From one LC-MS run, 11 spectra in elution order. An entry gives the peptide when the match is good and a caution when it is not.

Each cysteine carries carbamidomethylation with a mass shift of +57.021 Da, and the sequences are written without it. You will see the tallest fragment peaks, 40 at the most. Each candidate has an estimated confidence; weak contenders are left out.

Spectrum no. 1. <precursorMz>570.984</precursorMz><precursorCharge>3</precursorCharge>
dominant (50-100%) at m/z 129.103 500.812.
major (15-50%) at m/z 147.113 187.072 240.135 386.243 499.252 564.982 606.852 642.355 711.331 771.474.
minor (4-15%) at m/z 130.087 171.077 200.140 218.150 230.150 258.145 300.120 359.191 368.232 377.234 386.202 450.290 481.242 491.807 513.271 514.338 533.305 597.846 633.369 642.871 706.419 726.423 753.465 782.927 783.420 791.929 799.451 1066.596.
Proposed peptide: KENPNQTAVIKPFPK
Probability: 80%
What each peak is: 129.103 -> y(1)-18, 130.087 -> y(1)-17, 147.113 -> y(1), 230.150 -> a(2), 240.135 -> b(2)-18, 258.145 -> b(2), 450.290 -> y(8)(2+), 491.807 -> y(9)-18(2+), 500.812 -> y(9)(2+), 564.982 -> parent-18(3+), 711.331 -> b(6), 782.927 -> b(14)(2+), 783.420 -> y(14)-17(2+), 791.929 -> y(14)(2+)

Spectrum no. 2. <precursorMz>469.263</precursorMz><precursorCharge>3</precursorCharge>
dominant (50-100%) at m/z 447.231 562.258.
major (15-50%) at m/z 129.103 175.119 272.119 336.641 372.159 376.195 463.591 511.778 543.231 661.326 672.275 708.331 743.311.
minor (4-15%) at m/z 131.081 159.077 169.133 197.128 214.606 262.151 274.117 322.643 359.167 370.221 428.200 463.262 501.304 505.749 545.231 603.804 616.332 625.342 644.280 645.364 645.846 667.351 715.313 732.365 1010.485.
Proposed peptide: VQRPGEASHLRR
Probability: 90%
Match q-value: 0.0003
What each peak is: 175.119 -> y(1), 370.221 -> y(6)(2+), 463.262 -> parent-18(3+), 463.591 -> parent-17(3+), 511.778 -> y(9)(2+), 616.332 -> b(11)(2+), 667.351 -> b(6)

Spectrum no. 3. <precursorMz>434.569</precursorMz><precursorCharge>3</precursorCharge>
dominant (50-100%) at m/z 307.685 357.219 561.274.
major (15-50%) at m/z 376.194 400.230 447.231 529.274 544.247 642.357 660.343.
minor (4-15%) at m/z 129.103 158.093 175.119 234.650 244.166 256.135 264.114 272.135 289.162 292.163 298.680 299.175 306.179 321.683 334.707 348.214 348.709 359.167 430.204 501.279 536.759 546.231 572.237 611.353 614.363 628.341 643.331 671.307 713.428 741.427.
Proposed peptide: RKDEIVNASNR
Probability: 99%
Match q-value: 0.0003
What each peak is: 158.093 -> y(1)-17, 175.119 -> y(1), 256.135 -> b(4)-18(2+), 272.135 -> y(2)-17, 289.162 -> y(2), 321.683 -> b(5)(2+), 359.167 -> y(3)-17, 376.194 -> y(3), 400.230 -> b(3), 430.204 -> y(4)-17, 447.231 -> y(4), 501.279 -> a(4), 529.274 -> b(4), 544.247 -> y(5)-17, 561.274 -> y(5), 614.363 -> a(5), 642.357 -> b(5), 660.343 -> y(6), 713.428 -> a(6), 741.427 -> b(6)

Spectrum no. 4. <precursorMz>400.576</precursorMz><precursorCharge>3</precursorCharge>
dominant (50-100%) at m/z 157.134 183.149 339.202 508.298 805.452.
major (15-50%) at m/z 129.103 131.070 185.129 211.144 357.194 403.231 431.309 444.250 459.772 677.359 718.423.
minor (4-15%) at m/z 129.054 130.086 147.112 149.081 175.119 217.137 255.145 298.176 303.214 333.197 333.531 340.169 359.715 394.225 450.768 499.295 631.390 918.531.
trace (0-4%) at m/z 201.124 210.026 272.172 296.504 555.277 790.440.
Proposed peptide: ALPLSSAEKRK
Probability: 99%
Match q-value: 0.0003
What each peak is: 129.103 -> y(1)-18, 130.086 -> y(1)-17, 147.112 -> y(1), 157.134 -> a(2), 183.149 -> internal LP-28, 185.129 -> b(2), 201.124 -> internal LS, 211.144 -> internal LP, 298.176 -> internal PLS, 303.214 -> y(2), 339.202 -> y(9)(3+), 359.715 -> y(6)(2+), 394.225 -> y(7)-18(2+), 403.231 -> y(7)(2+), 431.309 -> y(3), 450.768 -> y(8)-18(2+), 459.772 -> y(8)(2+), 499.295 -> y(9)-18(2+), 508.298 -> y(9)(2+), 631.390 -> y(5), 718.423 -> y(6), 805.452 -> y(7), 918.531 -> y(8)

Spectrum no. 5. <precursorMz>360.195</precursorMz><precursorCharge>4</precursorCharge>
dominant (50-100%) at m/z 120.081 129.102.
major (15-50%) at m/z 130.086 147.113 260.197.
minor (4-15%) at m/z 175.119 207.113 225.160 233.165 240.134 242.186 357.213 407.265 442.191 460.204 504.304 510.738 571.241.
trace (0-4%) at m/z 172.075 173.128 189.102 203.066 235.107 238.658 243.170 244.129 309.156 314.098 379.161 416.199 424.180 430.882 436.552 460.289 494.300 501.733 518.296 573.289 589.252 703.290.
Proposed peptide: LKDSEKENSFLK
Probability: 99%
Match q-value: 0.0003
What each peak is: 120.081 -> immonium F, 129.102 -> y(1)-18, 130.086 -> y(1)-17, 147.113 -> y(1), 203.066 -> internal DS, 207.113 -> internal SF-28, 225.160 -> b(2)-17, 235.107 -> internal SF, 242.186 -> b(2), 243.170 -> y(2)-17, 244.129 -> internal KD, 260.197 -> y(2), 357.213 -> b(3), 407.265 -> y(3), 460.204 -> internal KDSE, 494.300 -> y(4), 573.289 -> b(5)

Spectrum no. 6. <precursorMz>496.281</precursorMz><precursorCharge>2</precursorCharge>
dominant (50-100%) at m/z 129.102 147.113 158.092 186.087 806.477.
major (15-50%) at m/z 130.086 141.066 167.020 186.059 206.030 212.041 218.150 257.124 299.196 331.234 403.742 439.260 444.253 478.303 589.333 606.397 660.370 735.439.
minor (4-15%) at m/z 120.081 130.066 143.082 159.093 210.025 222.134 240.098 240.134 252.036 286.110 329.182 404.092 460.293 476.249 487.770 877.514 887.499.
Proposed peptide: NAAEKFLAK
Probability: 99%
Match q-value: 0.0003
What each peak is: 120.081 -> immonium F, 129.102 -> y(1)-18, 130.086 -> y(1)-17, 143.082 -> internal AA, 147.113 -> y(1), 158.092 -> a(2), 186.087 -> b(2), 218.150 -> y(2), 240.098 -> b(3)-17, 257.124 -> b(3), 329.182 -> internal AEK, 331.234 -> y(3), 403.742 -> y(7)(2+), 439.260 -> y(8)(2+), 460.293 -> y(4)-18, 476.249 -> internal AEKF, 478.303 -> y(4), 487.770 -> parent-17(2+), 606.397 -> y(5), 735.439 -> y(6), 806.477 -> y(7), 877.514 -> y(8)

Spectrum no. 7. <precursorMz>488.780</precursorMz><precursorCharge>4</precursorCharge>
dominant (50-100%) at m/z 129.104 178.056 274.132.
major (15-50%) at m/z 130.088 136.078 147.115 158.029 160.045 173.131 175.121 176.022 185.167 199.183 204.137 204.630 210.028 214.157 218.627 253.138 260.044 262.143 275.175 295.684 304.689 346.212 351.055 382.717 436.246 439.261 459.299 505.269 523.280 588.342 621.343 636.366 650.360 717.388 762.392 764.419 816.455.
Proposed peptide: ARAHSIQIMKVEEIAAGK
Probability: 90%
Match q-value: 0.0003
What each peak is: 129.104 -> y(1)-18, 130.088 -> y(1)-17, 147.115 -> y(1), 204.137 -> y(2), 218.627 -> b(4)(2+), 253.138 -> b(5)-18(2+), 262.143 -> b(5)(2+), 275.175 -> y(3), 346.212 -> y(4), 382.717 -> b(7)(2+), 436.246 -> b(4), 439.261 -> b(8)(2+), 459.299 -> y(5), 505.269 -> b(5)-18, 523.280 -> b(5), 588.342 -> y(6), 636.366 -> b(6), 650.360 -> y(12)-17(2+), 717.388 -> y(7), 764.419 -> b(7), 816.455 -> y(8)

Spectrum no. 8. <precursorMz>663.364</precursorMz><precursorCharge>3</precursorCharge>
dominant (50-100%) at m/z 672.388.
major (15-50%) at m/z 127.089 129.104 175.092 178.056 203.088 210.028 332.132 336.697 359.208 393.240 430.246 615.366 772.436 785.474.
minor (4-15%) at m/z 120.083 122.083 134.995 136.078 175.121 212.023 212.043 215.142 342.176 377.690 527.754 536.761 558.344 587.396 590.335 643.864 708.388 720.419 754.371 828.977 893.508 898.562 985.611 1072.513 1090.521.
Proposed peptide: AMEIKEAETSLLGGKAPSR
Probability: 90%
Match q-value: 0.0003
What each peak is: 175.092 -> a(2), 175.121 -> y(1), 203.088 -> b(2), 332.132 -> b(3), 336.697 -> y(7)(2+), 359.208 -> y(3), 393.240 -> y(8)(2+), 430.246 -> y(4), 536.761 -> b(10)-18(2+), 558.344 -> y(5), 615.366 -> y(6), 643.864 -> y(13)(2+), 672.388 -> y(7), 708.388 -> y(14)(2+), 772.436 -> y(15)(2+), 785.474 -> y(8), 828.977 -> y(16)(2+), 893.508 -> y(17)(2+), 898.562 -> y(9), 1072.513 -> b(10)-18, 1090.521 -> b(10)

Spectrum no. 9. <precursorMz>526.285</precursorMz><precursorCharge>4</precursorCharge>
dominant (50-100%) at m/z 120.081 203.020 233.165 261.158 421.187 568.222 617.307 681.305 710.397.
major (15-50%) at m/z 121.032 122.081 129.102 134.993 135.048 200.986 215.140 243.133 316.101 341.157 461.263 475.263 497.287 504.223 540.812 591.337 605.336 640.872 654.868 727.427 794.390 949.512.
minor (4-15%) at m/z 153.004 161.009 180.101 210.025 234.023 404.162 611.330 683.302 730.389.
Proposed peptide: FLVHNVKELEVLLM[Oxidation]CNK
Probability: 99%
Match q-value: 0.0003
What each peak is: 120.081 -> immonium F, 129.102 -> y(1)-18, 215.140 -> internal EL-28, 233.165 -> a(2), 243.133 -> internal EL, 261.158 -> b(2), 341.157 -> y(5)(2+), 404.162 -> y(3)-17, 421.187 -> y(3), 475.263 -> b(8)-18(2+), 497.287 -> b(4), 504.223 -> y(4)-64, 540.812 -> b(9)(2+), 568.222 -> y(4), 605.336 -> b(10)(2+), 611.330 -> b(5), 617.307 -> y(5)-64, 654.868 -> b(11)(2+), 681.305 -> y(5), 710.397 -> b(6), 730.389 -> y(6)-64, 794.390 -> y(6)

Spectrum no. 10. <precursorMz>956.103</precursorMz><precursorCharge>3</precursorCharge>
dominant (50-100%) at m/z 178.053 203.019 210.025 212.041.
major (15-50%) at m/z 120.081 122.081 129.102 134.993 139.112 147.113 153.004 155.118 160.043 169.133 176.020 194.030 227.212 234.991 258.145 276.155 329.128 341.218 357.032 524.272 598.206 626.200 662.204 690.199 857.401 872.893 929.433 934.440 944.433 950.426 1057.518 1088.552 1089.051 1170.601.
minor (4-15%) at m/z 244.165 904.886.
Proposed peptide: CMFDHPDAEKTLNHLISGFETFEK
Probability: 90%
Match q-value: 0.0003
What each peak is: 120.081 -> immonium F, 129.102 -> y(1)-18, 147.113 -> y(1), 258.145 -> y(2)-18, 276.155 -> y(2), 524.272 -> y(4), 857.401 -> y(7), 944.433 -> y(8), 950.426 -> parent-17(3+), 1057.518 -> y(9), 1088.552 -> y(19)(2+), 1089.051 -> y(19)(2+) 13C, 1170.601 -> y(10)

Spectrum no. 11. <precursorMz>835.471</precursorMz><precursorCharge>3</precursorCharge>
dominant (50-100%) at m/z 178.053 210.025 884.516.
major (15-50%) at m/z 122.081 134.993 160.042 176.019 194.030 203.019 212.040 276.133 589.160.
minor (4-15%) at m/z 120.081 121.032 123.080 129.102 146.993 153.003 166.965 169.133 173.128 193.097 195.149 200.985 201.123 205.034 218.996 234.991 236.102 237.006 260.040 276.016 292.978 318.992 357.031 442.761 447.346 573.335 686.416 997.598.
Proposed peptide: SIFQPCLSGPPPLLLPTIVTTPR
Probability: 60%
What each peak is: 120.081 -> immonium F, 173.128 -> a(2), 201.123 -> b(2), 442.761 -> y(8)(2+), 573.335 -> y(5), 686.416 -> y(6), 884.516 -> y(8), 997.598 -> y(9)

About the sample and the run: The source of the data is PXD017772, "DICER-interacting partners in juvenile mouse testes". The biological source of the sample is Mus musculus. The sample: material: testis lysate; time: 17-18 days postpartum; treatment: anti-DICER immunoprecipitation; extract: immunoprecipitate, on-bead trypsin digest. Digestion of the proteins employed trypsin. Instrument used: Q Exactive HF-X. Fragmentation used: HCD.